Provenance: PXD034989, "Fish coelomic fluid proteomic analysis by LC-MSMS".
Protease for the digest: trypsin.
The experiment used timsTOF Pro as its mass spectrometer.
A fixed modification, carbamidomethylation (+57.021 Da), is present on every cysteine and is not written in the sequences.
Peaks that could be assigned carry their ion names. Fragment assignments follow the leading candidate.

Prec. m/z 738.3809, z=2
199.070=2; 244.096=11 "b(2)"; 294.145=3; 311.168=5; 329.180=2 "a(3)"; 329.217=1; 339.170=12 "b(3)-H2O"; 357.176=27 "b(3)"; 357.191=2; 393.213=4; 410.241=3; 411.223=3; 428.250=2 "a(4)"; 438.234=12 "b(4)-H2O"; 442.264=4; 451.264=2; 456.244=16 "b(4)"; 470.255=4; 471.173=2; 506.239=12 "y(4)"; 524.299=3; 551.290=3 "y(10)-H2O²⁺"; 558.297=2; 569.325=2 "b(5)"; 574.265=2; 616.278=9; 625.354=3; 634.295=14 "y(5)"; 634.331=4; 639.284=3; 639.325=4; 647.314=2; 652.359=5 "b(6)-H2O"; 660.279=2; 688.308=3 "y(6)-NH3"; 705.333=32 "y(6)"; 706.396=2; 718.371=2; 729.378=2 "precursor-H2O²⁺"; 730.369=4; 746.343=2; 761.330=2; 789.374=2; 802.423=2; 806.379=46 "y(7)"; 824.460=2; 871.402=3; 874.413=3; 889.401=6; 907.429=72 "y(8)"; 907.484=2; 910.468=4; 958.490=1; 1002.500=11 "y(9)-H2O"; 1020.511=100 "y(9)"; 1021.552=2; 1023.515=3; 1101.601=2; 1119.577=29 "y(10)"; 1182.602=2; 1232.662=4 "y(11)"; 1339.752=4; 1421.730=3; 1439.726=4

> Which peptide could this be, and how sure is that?
ENLVLTTAQCAQK
Posterior probability: 0.99
Other contenders: none close

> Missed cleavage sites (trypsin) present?
None were missed.

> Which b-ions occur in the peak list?
b2, b3, b4 and b5.

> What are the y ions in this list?
y4, y5, y6, y7, y8, y9, y10 and y11.